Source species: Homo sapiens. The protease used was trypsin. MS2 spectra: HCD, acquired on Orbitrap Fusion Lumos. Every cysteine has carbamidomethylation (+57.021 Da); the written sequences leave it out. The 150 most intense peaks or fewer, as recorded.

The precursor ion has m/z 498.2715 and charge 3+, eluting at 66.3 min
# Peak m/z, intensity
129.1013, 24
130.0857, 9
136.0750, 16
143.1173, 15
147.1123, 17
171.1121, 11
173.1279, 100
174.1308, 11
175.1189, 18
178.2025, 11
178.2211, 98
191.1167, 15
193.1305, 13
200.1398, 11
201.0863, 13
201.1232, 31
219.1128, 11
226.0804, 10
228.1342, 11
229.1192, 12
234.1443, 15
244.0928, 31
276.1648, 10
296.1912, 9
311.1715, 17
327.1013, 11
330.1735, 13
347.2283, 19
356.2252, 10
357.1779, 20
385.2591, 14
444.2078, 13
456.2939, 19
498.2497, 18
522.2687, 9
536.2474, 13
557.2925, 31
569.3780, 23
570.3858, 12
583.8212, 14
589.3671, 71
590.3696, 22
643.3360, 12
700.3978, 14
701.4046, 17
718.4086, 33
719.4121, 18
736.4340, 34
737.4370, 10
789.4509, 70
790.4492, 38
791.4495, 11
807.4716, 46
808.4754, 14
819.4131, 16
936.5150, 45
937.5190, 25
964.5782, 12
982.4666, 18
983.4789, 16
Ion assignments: 129.1013 y_1-18; 130.0857 y_1-17; 147.1123 y_1; 173.1279 a_2; 174.1308 a_2 M+1; 201.1232 b_2; 357.1779 internal-LEN; 444.2078 b_4; 557.2925 b_5; 589.3671 y_4; 590.3696 y_4 M+1; 700.3978 y_5-18; 718.4086 y_5; 719.4121 y_5 M+1; 789.4509 y_6; 790.4492 y_6 M+1; 791.4495 y_6 M+2; 936.5150 y_7; 937.5190 y_7 M+1
Possible identities:
- SLENIFAESK(+114.04)IK - 99%
Mods: a diglycine remnant of ubiquitin on K10
Chemical formula: C66H109N17O22
Monoisotopic mass: 1491.7933 Da
Backbone bonds with an ion: 7 of 11
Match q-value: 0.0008
Species: Homo sapiens
Residues the ladder does not order: S1-L2, E3-N4, S9-I11